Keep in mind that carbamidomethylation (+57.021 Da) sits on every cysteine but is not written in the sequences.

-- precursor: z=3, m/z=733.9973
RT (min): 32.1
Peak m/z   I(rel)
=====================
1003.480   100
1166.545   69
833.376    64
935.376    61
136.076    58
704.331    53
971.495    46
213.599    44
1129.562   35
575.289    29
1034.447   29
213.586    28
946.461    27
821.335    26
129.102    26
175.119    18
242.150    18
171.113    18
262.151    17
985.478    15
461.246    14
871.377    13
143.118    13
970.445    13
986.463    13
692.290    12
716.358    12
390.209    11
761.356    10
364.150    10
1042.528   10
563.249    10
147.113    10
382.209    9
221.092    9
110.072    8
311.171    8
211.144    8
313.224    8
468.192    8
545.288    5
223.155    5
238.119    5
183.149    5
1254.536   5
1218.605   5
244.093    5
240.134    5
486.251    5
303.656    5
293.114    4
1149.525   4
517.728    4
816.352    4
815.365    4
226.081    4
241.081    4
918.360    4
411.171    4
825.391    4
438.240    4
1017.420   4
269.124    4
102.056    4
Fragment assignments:
mz,ion
1003.480,y9+
1166.545,y10+
833.376,y7+
935.376,b8+
136.076,imm(Y)
704.331,y6+
575.289,y5+
1034.447,b9+
946.461,y8+
821.335,b7+
175.119,y1+
171.113,GL internal
262.151,y2+
985.478,y9-H2O+
461.246,y4+
871.377,b8-CH4SO+
143.118,GL-CO internal
970.445,b9-CH4SO+
692.290,b6+
390.209,y3+
563.249,b5+
221.092,YG internal
468.192,b8++
1254.536,b11+
244.093,EN internal
1149.525,y10-NH3+
517.728,b9++
816.352,y7-NH3+
815.365,y7-H2O+
226.081,EN-H2O internal
411.171,b7++
1017.420,b9-NH3+
102.056,imm(E)
Leading candidate: KM(+15.99)ATDEENVYGLEENAQSR
Conf.: 99%
Other contenders: none
Theoretical neutral mass: 2198.9750 Da | Precursor error: -2.2 ppm | From protein: GTPase IMAP family member 1 (GIMAP1, Q8WWP7) | Position in protein: 5-23 | Species: Homo sapiens | Precursor neutral mass: 2198.970 Da | Residues the ladder does not order: K1-D5

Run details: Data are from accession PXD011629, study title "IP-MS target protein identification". Sample conditions: material: SDS-PAGE gel band of immunoprecipitate; treatment: immunoprecipitation with monoclonal antibody; extract: antibody pull-down, in-gel digest. Proteins were proteolysed with trypsin. Fragmentation mode: HCD.